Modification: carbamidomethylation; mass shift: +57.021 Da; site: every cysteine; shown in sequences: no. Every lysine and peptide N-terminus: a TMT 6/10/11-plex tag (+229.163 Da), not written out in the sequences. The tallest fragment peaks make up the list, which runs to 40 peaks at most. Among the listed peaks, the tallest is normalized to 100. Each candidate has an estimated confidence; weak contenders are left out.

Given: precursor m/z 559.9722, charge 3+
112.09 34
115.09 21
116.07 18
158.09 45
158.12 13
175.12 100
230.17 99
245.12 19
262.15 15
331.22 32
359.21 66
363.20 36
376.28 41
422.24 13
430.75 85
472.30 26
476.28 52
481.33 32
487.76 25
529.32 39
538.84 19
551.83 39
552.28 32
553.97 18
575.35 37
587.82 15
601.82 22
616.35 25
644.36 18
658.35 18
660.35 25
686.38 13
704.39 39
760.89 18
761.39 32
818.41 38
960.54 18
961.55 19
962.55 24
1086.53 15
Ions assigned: [(175.12, "y1"), (262.15, "y2"), (363.20, "y3"), (476.28, "y4"), (575.35, "y5"), (704.39, "y6"), (430.75, "y7(2+)"), (660.35, "y12(2+)"), (359.21, "b1"), (472.30, "b2"), (529.32, "b3"), (616.35, "b4"), (818.41, "b6"), (487.76, "b7(2+)"), (552.28, "b8(2+)"), (601.82, "b9(2+)"), (658.35, "b10(2+)"), (158.09, "y1-17"), (245.12, "y2-17"), (686.38, "y6-18"), (422.24, "y7-17(2+)"), (1086.53, "b8-17"), (331.22, "a1"), (553.97, "p-18(3+)"), (112.09, "immonium R-17"), (230.17, "cleaved tag")]
Best hit: EIGSSDREVLTSR (0.99)
Mods: only the fixed ones | Formula: C66[13C]4H121N20[15N]O26 | Calculated mass: 1676.8896 Da | Mass error: +3.1 ppm | Bonds covered: 11 of 12 | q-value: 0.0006 | Taxon: Mus musculus | Measured neutral mass: 1676.895 Da

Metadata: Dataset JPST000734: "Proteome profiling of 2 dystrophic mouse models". The specimen is from Mus musculus. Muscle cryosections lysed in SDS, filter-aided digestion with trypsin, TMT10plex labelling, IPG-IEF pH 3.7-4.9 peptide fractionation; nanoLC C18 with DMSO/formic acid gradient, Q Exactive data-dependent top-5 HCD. Recorded for this sample: strain: C57BL/6 background; material: tibialis anterior muscle; health: mixed: healthy and Duchenne muscular dystrophy models; time: 16 weeks of age; multiplexed genotypes: wild type, mdx, mdx52 (3 mice each); fraction: IEF fraction 53. Proteins were cut into peptides with trypsin. Acquisition: HCD on Q Exactive.